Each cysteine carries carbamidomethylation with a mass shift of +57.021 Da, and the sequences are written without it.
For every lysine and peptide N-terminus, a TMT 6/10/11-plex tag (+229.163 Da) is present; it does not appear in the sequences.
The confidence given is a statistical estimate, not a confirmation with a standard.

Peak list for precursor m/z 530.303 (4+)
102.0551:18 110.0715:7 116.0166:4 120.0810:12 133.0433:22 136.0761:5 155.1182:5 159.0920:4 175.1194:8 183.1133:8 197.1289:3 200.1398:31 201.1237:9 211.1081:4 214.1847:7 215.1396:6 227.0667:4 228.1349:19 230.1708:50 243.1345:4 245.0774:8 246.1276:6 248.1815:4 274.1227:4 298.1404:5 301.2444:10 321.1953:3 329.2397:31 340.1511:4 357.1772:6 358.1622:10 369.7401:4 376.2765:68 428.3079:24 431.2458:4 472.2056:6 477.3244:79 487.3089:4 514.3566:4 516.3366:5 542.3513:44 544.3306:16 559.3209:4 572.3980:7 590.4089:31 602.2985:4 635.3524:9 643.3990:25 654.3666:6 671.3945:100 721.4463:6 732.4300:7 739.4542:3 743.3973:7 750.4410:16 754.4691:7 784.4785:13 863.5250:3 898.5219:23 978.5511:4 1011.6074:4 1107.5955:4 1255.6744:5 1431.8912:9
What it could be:
* VVNEINIEDLCLTK 0.99
Mods: only the fixed ones
Chemical formula: C87[13C]8H162N20[15N]2O29S
Intensity explained: 81%
Protein match: CDGSH iron-sulfur domain-containing protein 2 (CISD2, Q8N5K1)
Location: 82-95
Species: Homo sapiens
Neutral mass: 2117.183 Da
Order not fixed by the main ion series: none
Ions assigned: E immonium (102.0551), C(cam) immonium (133.0433), internal LT-H2O (197.1289), internal IN-CO (200.1398), internal LT (215.1396), internal ED-H2O (227.0667), internal IN (228.1349), tag ion (230.1708), internal EI (243.1345), internal ED (245.0774), internal LC-CO (246.1276), internal LC (274.1227), a1 (301.2444), b1 (329.2397), internal IED-H2O (340.1511), internal NEI (357.1772), internal IED (358.1622), y1 (376.2765), b2 (428.3079), internal NIED (472.2056), y2 (477.3244), a3 (514.3566), b3 (542.3513), y3-H2O (572.3980), y3 (590.4089), a4 (643.3990), b4-NH3 (654.3666), b4 (671.3945), y4-H2O (732.4300), y4 (750.4410), b5 (784.4785), y5 (863.5250), b6 (898.5219), y6 (978.5511), b7 (1011.6074), y7 (1107.5955), b9 (1255.6744)

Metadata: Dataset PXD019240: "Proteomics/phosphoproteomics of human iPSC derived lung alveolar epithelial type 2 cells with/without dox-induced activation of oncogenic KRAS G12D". Material from Homo sapiens was analysed. Tryptic digestion, TMT 10-plex labelling of eight samples, pooling, basic reversed-phase HPLC into 12 fractions; each fraction analysed directly for proteome and after phosphopeptide enrichment; HCD on Q Exactive HF-X; MaxQuant/Andromeda peak lists. The peptides come from proteins digested with trypsin. Which instrument? Q Exactive HF-X. The software merged each recognised isotope cluster into one peak at charge 1.